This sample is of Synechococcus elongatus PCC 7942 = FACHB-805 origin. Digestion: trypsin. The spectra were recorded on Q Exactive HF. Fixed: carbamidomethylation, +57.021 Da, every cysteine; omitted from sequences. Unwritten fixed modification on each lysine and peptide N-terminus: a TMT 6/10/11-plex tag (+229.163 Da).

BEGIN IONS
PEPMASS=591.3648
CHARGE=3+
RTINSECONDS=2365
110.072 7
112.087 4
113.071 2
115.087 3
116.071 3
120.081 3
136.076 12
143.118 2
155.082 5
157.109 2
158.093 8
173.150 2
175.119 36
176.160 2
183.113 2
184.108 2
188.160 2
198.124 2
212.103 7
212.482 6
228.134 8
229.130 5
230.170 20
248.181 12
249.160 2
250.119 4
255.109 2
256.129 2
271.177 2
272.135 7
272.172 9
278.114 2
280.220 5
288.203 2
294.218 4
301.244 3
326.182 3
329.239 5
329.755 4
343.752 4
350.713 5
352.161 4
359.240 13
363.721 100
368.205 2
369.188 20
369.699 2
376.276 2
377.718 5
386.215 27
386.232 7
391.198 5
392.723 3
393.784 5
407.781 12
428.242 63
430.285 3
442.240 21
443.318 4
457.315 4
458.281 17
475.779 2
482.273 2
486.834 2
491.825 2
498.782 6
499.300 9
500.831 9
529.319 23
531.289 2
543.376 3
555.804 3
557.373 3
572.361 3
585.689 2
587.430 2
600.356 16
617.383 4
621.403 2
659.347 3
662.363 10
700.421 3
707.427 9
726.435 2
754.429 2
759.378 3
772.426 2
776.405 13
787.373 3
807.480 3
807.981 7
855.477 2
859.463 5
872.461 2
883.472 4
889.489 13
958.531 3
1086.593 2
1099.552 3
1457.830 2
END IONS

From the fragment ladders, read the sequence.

A precursor at m/z 591.3648 with charge 3+ means a neutral mass of 1771.073 Da.

y series, C-terminal residue first, counted from water plus a proton (19.018):
y1 175.119: +156.101 = R
y2 288.203: +113.084 = L/I
y3 359.240: +71.037 = A
y5 531.289: +172.049 = tentatively D + G, order unknown
y6 659.347: +128.058 = Q
y7 772.426: +113.079 = L/I
y8 859.463: +87.037 = S
y9 958.531: +99.068 = V
y10 1086.593: +128.062 = Q
Gap between the last y ion and the whole peptide (MH+): 685.49 = tentatively K(+229.16) + V, after taking off the terminal +229.16, order unknown

Result: (685.49 Da)QVSLQ(172.049 Da)ALR, incomplete where a mass is shown. L is written for L/I.

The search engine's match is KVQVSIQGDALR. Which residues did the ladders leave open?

Gap 685.49 -> (+229.16)-K(+229.16)V (685.489)
Gap 172.049 -> GD (172.048)
The whole peptide comes to 1771.072 Da, against 1771.073 measured.

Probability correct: 99%
Fragment ions:
175.119,y1+
288.203,y2+
359.240,y3+
531.289,y5+
659.347,y6+
772.426,y7+
859.463,y8+
958.531,y9+
1086.593,y10+
587.430,b1+
294.218,b1++
343.752,b2++
407.781,b3++
457.315,b4++
500.831,b5++
557.373,b6++
621.403,b7++
707.427,b9++
157.109,y1-H2O+
158.093,y1-NH3+
271.177,y2-NH3+
377.718,y7-H2O++
491.825,b5-H2O++
585.689,parent-NH3+++
112.087,imm R-NH3
230.170,cleaved tag